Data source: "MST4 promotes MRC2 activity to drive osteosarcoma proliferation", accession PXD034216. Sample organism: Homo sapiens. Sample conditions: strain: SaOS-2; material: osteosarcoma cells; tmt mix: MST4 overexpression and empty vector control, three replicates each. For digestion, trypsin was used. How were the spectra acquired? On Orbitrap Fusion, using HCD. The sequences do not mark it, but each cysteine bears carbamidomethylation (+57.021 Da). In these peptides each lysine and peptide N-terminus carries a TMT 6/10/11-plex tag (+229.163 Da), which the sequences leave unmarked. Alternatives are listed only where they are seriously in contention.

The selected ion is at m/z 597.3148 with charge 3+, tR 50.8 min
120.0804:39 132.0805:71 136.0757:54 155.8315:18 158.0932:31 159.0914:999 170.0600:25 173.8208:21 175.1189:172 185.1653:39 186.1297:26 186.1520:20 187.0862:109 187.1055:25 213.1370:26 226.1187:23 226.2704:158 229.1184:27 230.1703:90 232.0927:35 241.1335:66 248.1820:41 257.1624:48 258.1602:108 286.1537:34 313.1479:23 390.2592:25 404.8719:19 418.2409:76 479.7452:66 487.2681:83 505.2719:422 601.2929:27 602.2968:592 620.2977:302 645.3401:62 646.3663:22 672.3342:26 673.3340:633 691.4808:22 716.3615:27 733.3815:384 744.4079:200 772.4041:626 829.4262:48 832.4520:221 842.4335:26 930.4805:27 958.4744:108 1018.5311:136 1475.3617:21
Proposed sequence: AGEDAVWVLDSGSVR
Certainty: confident
Competing matches: none found
Modifications: only the fixed ones | Calculated monoisotopic mass: 1788.9209 Da | Matched intensity: 84% | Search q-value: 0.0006 | From protein: Sulfhydryl oxidase 2 (QSOX2, Q6ZRP7) | Residues: 58-72 | Organism: Homo sapiens | Precursor neutral mass: 1788.923 Da | Stretches of unproven order: A1-E3, G12-V14
Peak assignments:
158.0932 → y1-NH3
159.0914 → imm(W)
175.1189 → y1
187.1055 → SV internal
229.1184 → LD internal
230.1703 → cleaved tag
232.0927 → SGS internal
257.1624 → y2-NH3
258.1602 → VW-CO internal
286.1537 → VW internal
418.2409 → y4
487.2681 → b3
505.2719 → y5
602.2968 → b4
620.2977 → y6
645.3401 → a5
673.3340 → b5
716.3615 → y7-NH3
733.3815 → y7
744.4079 → a6
772.4041 → b6
832.4520 → y8
930.4805 → a7
958.4744 → b7
1018.5311 → y9